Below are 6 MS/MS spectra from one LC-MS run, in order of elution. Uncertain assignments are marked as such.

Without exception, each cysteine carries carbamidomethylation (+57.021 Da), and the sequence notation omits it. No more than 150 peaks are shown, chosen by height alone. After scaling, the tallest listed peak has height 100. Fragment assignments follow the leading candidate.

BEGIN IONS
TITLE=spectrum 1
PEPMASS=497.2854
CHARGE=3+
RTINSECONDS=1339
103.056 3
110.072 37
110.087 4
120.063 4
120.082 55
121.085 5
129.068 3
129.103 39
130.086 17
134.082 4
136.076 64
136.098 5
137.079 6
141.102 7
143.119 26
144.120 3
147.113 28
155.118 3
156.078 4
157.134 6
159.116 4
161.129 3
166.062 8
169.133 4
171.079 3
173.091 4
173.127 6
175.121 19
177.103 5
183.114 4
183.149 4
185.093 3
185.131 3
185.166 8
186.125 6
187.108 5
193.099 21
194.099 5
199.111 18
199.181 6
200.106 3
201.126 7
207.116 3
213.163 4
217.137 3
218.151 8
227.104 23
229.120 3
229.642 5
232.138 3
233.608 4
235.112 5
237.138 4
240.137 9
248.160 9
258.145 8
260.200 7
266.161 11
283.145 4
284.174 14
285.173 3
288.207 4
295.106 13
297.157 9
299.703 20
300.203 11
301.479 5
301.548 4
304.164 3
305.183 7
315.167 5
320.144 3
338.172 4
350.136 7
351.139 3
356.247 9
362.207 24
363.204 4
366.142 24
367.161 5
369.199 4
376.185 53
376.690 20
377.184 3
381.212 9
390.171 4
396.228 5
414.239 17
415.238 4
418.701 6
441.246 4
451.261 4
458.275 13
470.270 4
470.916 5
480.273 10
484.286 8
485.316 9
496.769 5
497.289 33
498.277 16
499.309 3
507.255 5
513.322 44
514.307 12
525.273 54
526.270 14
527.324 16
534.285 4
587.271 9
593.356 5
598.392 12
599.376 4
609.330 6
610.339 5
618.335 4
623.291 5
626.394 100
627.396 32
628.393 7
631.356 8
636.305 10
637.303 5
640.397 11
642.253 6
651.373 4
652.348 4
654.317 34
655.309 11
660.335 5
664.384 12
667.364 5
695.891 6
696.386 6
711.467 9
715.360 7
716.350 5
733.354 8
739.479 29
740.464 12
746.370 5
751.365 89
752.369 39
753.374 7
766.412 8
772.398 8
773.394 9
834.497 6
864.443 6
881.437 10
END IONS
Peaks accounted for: -
Best match: unknown

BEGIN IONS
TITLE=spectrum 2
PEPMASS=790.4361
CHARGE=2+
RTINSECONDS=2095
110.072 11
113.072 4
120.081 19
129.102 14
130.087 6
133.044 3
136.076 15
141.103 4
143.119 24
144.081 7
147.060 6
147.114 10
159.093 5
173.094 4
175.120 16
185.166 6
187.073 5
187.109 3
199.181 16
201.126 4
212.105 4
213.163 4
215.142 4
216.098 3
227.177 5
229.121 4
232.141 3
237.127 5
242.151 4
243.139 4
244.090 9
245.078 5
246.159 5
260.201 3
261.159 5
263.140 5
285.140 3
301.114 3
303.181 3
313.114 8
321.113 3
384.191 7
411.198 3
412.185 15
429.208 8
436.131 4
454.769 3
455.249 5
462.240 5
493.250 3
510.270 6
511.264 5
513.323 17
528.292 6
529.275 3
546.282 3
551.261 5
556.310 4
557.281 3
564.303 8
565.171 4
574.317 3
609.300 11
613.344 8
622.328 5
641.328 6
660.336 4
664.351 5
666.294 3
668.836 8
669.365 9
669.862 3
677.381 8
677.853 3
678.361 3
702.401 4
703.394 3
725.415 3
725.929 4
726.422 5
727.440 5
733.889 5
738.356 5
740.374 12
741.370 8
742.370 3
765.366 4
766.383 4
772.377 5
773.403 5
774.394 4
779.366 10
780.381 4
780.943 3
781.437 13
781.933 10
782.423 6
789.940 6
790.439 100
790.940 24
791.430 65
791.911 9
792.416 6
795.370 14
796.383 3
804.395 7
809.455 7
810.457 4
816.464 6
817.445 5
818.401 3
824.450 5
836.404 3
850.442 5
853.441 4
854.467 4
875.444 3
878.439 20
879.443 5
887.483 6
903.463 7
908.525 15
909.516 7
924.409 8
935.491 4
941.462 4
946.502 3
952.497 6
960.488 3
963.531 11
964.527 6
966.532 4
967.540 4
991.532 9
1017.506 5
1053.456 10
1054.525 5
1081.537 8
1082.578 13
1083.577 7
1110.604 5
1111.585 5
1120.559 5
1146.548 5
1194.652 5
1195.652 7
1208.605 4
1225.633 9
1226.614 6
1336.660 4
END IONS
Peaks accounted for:
147.114 y(1) +K
261.159 y(2) +N
816.464 y(7)
963.531 y(8) +F
1110.604 y(9) +F
1225.633 y(10) +D
733.889 y(12)++ +LQ
227.177 b(2) +LL
878.439 b(7)
129.102 y(1)-H2O
130.087 y(1)-NH3
946.502 y(8)-NH3
1208.605 y(10)-NH3
1336.660 y(11)-NH3
668.836 y(11)-NH3++
199.181 a(2)
781.437 prec-H2O++
120.081 imm F
781.933 prec-H2O++ isotope
879.443 b(7) isotope
964.527 y(8) isotope
Best match: LLQDFFNGK[Methyl]ELNK (prob. 60%); else LLQDFFNGKE[Methyl]LNK (prob. 25%); else none of these (prob. 15%)
The site of the modification is ambiguous.

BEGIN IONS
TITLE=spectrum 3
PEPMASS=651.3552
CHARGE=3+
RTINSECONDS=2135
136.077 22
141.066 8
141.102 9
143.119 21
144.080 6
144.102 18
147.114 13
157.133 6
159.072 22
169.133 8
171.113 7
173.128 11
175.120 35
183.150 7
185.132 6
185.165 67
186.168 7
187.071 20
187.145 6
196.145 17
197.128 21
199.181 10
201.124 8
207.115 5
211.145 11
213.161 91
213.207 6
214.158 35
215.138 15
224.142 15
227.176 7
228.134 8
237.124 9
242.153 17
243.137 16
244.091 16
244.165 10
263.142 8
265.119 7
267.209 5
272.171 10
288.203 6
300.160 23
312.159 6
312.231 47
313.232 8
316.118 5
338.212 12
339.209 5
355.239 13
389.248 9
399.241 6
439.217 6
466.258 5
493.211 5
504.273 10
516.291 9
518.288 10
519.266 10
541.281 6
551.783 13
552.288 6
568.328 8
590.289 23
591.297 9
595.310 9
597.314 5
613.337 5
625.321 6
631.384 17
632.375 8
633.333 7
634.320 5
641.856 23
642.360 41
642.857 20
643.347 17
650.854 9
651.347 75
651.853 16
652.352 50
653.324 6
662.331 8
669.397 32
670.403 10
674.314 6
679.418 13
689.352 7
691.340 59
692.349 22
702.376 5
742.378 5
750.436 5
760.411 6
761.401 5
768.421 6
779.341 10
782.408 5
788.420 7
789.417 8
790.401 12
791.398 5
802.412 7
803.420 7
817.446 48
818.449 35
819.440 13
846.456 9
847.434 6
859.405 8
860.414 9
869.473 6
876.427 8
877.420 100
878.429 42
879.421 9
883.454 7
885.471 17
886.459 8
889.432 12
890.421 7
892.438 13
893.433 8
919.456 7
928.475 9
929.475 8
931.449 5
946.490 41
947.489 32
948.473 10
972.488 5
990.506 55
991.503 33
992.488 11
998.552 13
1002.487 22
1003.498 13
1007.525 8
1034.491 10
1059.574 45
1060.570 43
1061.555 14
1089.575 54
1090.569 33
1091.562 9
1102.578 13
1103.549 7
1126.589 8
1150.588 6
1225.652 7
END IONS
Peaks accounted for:
147.114 y(1) +K
244.165 y(2) +P
669.397 y(6)
885.471 y(8) +TD
998.552 y(9) +I
1126.589 y(10) +Q
613.337 y(11)++ +V
187.071 b(2) +DA
244.091 b(3) +G
185.132 y(3)-NH3++
846.456 y(16)-NH3++
1150.588 b(12)-H2O
651.347 prec+++
670.403 y(6) isotope
Best match: DAGEGLLAVQITDPEGK[Methyl]PK (prob. 25%); else DAGEGLLAVQITDPE[Methyl]GKPK (prob. 10%); else none of these (prob. 65%)
The site of the modification is ambiguous.

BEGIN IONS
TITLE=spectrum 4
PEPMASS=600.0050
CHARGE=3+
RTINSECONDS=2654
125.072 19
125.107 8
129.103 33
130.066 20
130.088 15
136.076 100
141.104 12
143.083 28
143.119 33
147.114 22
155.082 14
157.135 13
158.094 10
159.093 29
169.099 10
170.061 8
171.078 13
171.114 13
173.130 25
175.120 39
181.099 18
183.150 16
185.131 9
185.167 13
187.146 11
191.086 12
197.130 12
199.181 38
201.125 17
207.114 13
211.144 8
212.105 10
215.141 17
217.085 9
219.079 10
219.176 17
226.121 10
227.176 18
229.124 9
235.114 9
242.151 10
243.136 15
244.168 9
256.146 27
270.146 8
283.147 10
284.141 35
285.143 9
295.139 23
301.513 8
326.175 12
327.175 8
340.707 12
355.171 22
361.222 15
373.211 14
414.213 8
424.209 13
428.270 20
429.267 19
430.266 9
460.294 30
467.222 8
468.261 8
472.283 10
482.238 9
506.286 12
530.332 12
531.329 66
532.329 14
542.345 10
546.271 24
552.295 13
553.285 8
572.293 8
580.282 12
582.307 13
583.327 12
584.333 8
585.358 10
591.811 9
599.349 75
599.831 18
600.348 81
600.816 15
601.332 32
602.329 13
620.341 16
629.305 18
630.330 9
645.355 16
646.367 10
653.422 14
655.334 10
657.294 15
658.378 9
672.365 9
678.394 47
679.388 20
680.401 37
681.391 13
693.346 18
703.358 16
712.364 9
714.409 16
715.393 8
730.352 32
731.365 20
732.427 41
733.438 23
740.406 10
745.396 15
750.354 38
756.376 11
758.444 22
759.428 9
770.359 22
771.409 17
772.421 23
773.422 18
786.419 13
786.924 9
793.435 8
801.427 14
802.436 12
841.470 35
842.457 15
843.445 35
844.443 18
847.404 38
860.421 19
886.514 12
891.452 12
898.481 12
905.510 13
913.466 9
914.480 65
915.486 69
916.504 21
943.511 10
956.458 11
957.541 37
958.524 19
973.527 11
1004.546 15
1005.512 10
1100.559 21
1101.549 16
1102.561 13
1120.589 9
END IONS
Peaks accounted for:
175.120 y(1) +R
361.222 y(3) +VS
460.294 y(4) +V
531.329 y(5) +A
678.394 y(6) +F
841.470 y(7) +Y
786.419 y(13)++
227.176 b(2) +II
585.358 b(5) +TK[Methyl]D
732.427 b(6) +F
957.541 b(8) +PQ
1120.589 b(9) +Y
158.094 y(1)-NH3
714.409 b(6)-H2O
715.393 b(6)-NH3
552.295 b(9)-NH3++
199.181 a(2)
472.283 int ITK[Methyl]D
136.076 imm Y
532.329 y(5) isotope
786.924 y(13)++ isotope
Best match: IITK[Methyl]DFPQYFAVVSR (prob. 70%); else IITKD[Methyl]FPQYFAVVSR (prob. 20%); else none of these (prob. 10%)
The site of the modification is ambiguous.
Source protein: Ankyrin-3 (ANK3, Q12955)

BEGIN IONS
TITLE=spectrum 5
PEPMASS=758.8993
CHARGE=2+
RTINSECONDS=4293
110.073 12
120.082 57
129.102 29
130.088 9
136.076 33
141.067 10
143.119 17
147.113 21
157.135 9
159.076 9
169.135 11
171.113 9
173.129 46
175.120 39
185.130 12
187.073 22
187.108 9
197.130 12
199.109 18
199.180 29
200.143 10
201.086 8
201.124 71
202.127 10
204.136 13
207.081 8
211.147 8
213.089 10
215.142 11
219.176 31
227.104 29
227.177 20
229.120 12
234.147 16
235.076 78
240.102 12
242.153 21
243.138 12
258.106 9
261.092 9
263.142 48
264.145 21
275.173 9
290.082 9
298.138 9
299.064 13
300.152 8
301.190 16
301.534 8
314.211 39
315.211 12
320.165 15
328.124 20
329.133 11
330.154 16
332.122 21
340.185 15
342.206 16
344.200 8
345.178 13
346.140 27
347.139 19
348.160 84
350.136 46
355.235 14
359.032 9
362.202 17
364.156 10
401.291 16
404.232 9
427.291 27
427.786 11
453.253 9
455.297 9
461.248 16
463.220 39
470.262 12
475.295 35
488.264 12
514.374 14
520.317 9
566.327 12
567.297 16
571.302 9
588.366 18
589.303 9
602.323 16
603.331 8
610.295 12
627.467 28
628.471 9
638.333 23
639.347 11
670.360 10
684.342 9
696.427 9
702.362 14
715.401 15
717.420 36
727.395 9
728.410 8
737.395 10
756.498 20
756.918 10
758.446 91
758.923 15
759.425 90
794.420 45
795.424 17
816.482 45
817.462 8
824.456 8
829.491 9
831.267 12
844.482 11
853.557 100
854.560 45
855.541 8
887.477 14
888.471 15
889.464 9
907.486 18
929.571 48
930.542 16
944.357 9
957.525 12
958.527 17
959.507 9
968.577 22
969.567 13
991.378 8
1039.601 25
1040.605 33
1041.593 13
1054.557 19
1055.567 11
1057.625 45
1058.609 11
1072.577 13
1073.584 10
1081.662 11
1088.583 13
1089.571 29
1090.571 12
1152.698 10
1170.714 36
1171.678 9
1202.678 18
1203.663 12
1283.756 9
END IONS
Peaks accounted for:
175.120 y(1) +R
404.232 y(4) +GAT
567.297 y(5) +Y
638.333 y(6) +A
737.395 y(7) +V
794.420 y(8) +G
907.486 y(9) +L
1054.557 y(10) +F
350.136 b(3) +[Formyl]-YSA
463.220 b(4) +L
610.295 b(5) +F
261.092 b(2)-H2O
332.122 b(3)-H2O
120.082 imm F
136.076 imm Y
795.424 y(8) isotope
1055.567 y(10) isotope
Best match: [Formyl]-YSALFLGVAYGATR (prob. 90%)
Formula: C71H105N17O20
Theoretical neutral mass: 1515.7722 Da
Mass error: +7.8 ppm
Backbone bonds with an ion: 9 of 13
Source protein: ATP synthase F(0) complex subunit e, mitochondrial (ATP5ME, P56385)

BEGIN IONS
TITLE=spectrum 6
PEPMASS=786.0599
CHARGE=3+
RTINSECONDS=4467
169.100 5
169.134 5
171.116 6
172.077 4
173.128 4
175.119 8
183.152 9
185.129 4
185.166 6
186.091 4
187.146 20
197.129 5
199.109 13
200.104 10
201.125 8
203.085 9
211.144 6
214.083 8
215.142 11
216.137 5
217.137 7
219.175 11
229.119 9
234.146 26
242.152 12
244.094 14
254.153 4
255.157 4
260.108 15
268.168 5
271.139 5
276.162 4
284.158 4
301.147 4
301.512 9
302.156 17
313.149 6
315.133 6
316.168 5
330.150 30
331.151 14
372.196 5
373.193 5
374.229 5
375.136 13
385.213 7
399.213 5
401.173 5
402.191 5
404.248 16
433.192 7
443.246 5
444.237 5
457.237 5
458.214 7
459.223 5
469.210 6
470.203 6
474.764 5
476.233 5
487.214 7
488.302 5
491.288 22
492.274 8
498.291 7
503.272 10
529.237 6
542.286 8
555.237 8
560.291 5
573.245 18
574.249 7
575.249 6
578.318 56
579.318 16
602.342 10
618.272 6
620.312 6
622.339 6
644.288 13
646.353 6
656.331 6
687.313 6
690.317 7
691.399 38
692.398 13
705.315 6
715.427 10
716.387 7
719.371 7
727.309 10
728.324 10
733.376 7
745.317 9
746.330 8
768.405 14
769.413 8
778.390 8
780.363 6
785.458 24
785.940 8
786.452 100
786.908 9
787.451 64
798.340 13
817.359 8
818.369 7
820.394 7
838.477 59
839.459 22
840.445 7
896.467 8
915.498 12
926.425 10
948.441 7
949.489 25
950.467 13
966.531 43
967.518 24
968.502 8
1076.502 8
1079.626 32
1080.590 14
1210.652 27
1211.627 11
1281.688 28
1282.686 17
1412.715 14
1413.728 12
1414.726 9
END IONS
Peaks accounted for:
234.146 y(2) +SK
404.248 y(4) +GL
491.288 y(5) +S
578.318 y(6) +S
691.399 y(7) +I
838.477 y(8) +F
966.531 y(9) +Q
1079.626 y(10) +L
1210.652 y(11) +M
1281.688 y(12) +A
1412.715 y(13) +M
199.109 b(2) +[Formyl]-VA
330.150 b(3) +M
458.214 b(4) +Q
573.245 b(5) +D
745.317 b(7) +AT
216.137 y(2)-H2O
949.489 y(9)-NH3
474.764 y(9)-H2O++
727.309 b(7)-H2O
798.340 b(8)-H2O
926.425 b(9)-H2O
171.116 a(2)
302.156 a(3)
780.363 prec-NH3+++
173.128 int IS-CO
200.104 int AQ
201.125 int IS
203.085 int AM
242.152 int LQ
244.094 int QD
260.108 int MQ
315.133 int QDA
316.168 int AML
373.193 int MLQ
375.136 int MQD
331.151 b(3) isotope
574.249 b(5) isotope
579.318 y(6) isotope
692.398 y(7) isotope
1282.686 y(12) isotope
1413.728 y(13) isotope
1414.726 y(13) 2nd isotope
Best match: [Formyl]-VAMQDATAQMAMLQFISSGLSK (prob. 90%)
Formula: C100H166N26O33S3
Theoretical neutral mass: 2355.1273 Da
Mass error: +13.0 ppm
Backbone bonds with an ion: 16 of 21
Source protein: Aconitate hydratase, mitochondrial (ACO2, Q99798)

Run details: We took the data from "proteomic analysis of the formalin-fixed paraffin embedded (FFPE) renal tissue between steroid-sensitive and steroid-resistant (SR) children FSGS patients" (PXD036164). The sample material stems from Homo sapiens. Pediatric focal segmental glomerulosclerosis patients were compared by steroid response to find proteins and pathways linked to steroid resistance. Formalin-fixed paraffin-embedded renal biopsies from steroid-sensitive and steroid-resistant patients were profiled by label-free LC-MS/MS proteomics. The sample: material: kidney biopsy, formalin-fixed paraffin-embedded; clinical group: focal segmental glomerulosclerosis (children). Peptides were produced with trypsin as the protease. Which instrument and fragmentation? Q Exactive HF and HCD.